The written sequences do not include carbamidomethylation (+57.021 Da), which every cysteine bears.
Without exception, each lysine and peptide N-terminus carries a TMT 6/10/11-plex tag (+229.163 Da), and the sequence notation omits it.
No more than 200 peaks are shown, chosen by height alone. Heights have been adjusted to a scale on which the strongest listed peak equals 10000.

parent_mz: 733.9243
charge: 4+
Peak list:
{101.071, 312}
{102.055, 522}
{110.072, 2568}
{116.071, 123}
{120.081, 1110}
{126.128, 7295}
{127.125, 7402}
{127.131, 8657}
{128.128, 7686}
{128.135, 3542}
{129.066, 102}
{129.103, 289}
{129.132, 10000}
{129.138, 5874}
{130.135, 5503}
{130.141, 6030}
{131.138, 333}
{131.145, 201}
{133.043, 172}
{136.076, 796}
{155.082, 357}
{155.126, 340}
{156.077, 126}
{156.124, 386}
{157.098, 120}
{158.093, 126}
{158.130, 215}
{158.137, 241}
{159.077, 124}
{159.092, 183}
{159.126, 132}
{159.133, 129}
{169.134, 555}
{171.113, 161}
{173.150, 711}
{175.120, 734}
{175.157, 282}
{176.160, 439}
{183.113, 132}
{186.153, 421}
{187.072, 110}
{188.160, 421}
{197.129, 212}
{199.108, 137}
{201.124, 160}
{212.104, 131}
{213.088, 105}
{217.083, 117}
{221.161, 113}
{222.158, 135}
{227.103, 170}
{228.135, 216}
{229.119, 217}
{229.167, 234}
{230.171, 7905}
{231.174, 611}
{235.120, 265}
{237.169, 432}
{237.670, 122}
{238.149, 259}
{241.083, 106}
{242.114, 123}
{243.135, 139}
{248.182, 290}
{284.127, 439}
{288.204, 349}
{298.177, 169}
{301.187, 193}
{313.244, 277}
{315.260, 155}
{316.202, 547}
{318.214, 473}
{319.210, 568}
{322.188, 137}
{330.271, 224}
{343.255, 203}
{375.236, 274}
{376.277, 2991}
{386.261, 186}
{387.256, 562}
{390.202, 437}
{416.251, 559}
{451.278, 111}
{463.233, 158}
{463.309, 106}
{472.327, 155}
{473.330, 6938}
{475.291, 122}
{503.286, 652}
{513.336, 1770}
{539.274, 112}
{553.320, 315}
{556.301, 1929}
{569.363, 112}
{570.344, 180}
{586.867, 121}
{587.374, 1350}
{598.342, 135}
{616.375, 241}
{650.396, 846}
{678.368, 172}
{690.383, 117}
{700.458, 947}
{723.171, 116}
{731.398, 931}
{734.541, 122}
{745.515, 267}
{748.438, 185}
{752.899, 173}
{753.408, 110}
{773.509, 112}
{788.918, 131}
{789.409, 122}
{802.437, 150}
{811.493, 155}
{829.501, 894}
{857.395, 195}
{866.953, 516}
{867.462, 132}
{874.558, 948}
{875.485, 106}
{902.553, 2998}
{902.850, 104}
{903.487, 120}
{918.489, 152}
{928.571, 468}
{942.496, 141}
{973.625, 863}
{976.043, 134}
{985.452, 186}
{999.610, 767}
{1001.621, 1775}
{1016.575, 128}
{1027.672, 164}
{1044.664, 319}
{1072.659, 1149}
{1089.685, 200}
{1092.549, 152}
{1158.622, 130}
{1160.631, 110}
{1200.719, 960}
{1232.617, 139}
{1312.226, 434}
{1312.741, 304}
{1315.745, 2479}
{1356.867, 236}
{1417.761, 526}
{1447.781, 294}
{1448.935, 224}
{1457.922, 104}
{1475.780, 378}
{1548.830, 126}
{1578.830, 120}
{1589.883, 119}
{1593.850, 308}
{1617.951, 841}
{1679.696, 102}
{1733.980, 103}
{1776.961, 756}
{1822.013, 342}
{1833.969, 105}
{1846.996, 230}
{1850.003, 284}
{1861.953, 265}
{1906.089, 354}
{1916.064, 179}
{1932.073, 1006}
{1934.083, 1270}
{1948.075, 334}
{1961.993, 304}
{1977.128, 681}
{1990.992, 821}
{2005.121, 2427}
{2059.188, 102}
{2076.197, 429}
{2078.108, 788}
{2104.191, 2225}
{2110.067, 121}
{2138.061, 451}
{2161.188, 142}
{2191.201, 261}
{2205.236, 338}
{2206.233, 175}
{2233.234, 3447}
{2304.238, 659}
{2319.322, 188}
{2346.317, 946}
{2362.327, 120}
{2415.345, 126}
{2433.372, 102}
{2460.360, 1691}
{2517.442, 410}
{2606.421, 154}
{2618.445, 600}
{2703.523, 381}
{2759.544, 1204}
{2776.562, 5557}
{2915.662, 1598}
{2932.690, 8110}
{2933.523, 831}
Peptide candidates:
  WKEVAQDCTKAVELNPK [99%]
Modifications: only the fixed ones
Elemental formula: C120[13C]16H222N28[15N]4O36S
Precursor mass error: +0.6 ppm
Explained intensity: 72%
Protein: Mitochondrial import receptor subunit TOM70 (TOMM70, O94826)
Organism: Homo sapiens
Precursor neutral mass: 2931.668 Da
Stretches of unproven order: none
Peak labels:
ion	m/z
y1	376.277
y2	473.330
y2^2	237.169
y3	587.374
y4	700.458
y5	829.501
y6	928.571
y7	999.610
y8	1356.867
y9	1457.922
y10	1617.951
y13	1932.073
y16	2517.442
b1	416.251
b2	773.509
b2^2	387.256
b3	902.553
b4	1001.621
b5	1072.659
b6	1200.719
b7	1315.745
b8	1475.780
b9^2	788.918
b10	1934.083
b11	2005.121
b12	2104.191
b13	2233.234
b14	2346.317
b15	2460.360
y3-H2O	569.363
y3-NH3	570.344
y5-H2O	811.493
b10-H2O	1916.064
a2	745.515
a3	874.558
a4	973.625
a5	1044.664
a8	1447.781
a10	1906.089
a11	1977.128
a12	2076.197
a13	2205.236
p	2932.690
int VA	171.113
int EV-CO	201.124
int NP	212.104
int LN	228.135
int EV	229.119
int EL	243.135
int CTKA	690.383
imm(Q)	101.071
imm(E)	102.055
imm(C(cam))	133.043
imm(W)	159.092
tag ion	230.171
reporter	126.128
reporter	127.125
reporter	127.131
reporter	128.128
reporter	128.135
reporter	129.132
reporter	129.138
reporter	130.135
reporter	130.141
reporter	131.138
reporter	131.145
tag ion iso1	231.174
y2^2 iso1	237.670
a13 iso1	2206.233

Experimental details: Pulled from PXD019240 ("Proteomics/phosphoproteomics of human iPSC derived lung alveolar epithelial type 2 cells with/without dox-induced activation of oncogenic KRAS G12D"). organism=Homo sapiens. Recorded for this sample: strain: iPSC line with NKX2-1 GFP and SFTPC tdTomato reporters; material: iPSC-derived alveolar epithelial type 2 cells; genotype: doxycycline-inducible KRAS G12D in AAVS1; extract: whole proteome; tmt mix: doxycycline vs vehicle. The digest was prepared with trypsin. Tandem mass spectra were obtained on Q Exactive HF-X. The peak lists were processed by MaxQuant, which moves fragments of known charge to their 1+ m/z.